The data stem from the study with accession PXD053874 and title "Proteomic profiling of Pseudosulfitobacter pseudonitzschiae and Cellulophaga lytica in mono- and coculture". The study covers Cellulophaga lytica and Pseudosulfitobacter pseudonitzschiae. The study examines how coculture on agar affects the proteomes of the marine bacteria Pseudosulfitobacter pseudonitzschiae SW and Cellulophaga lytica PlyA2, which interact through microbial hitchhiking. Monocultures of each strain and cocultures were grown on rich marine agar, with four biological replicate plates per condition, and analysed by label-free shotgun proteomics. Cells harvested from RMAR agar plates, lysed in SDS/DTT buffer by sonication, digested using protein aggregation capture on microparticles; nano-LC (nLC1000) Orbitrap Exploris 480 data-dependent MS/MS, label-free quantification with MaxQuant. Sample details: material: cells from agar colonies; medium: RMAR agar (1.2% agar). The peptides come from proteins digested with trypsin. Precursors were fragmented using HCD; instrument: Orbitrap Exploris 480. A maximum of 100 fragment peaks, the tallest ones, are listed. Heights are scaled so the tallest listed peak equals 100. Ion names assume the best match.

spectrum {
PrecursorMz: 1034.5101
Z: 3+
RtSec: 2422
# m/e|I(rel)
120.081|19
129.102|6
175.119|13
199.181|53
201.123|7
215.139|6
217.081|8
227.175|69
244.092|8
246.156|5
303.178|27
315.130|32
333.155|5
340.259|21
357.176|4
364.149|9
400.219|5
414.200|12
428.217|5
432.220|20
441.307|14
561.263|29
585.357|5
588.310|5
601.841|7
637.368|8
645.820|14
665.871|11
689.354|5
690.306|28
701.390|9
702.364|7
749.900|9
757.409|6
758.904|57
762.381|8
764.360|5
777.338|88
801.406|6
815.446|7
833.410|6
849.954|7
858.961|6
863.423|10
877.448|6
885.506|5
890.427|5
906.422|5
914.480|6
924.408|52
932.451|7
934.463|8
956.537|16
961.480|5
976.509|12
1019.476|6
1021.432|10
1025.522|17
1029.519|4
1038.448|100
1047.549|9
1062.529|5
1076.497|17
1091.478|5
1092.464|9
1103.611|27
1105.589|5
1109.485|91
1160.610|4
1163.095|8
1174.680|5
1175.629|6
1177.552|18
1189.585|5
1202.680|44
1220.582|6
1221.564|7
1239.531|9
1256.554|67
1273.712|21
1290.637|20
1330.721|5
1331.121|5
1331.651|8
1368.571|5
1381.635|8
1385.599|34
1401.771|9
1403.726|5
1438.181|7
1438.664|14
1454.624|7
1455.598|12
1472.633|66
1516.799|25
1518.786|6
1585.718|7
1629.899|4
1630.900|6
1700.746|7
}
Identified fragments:
mz,ion
175.119,y1 +R
246.156,y2 +A
303.178,y3 +G
432.220,y4 +E
561.263,y5 +E
690.306,y6 +E
777.338,y7 +S
924.408,y8 +F
1038.448,y9 +N
1109.485,y10 +A
1256.554,y11 +F
1385.599,y12 +E
1472.633,y13 +S
1585.718,y14 +I
1700.746,y15 +D
1381.635,y27 2+
1438.181,y28 2+ +L
227.175,b2 +II
340.259,b3 +L
441.307,b4 +T
585.357,b6 +GS
757.409,b8 +GD
885.506,b9 +K
956.537,b10 +A
1103.611,b11 +F
1202.680,b12 +V
601.841,b12 2+
1273.712,b13 +A
637.368,b13 2+
665.871,b14 2+ +G
1401.771,b15 +A
701.390,b15 2+
1516.799,b16 +D
758.904,b16 2+
1629.899,b17 +I
815.446,b17 2+
858.961,b18 2+ +S
1163.095,b23 2+
1021.432,y9-NH3
1091.478,y10-H2O
1092.464,y10-NH3
1239.531,y11-NH3
1368.571,y12-NH3
1454.624,y13-H2O
1455.598,y13-NH3
1221.564,y23-H2O 2+
749.900,b16-H2O 2+
849.954,b18-H2O 2+
914.480,b19-H2O 2+
199.181,a2
1174.680,a12
201.123,int. IS
215.139,int. LT
217.081,int. SE
244.092,int. GAD
315.130,int. AGAD
333.155,int. FAN
357.176,int. GADI
364.149,int. SEF
120.081,imm. F
1630.900,b17 isotope
Top hit: IILTGSGDKAFVAGADISEFANFSEEEGAR
P(correct): 0.99
Next best: none
Calculated monoisotopic mass: 3100.4989 Da; Bond coverage: 26 of 29; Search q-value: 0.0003; Protein: Enoyl-CoA hydratase (Celly_1624, F0RAA4); Position in protein: 52-81; Measured neutral mass: 3100.508 Da; Order not shown by the fragments: G5-S6, G7-D8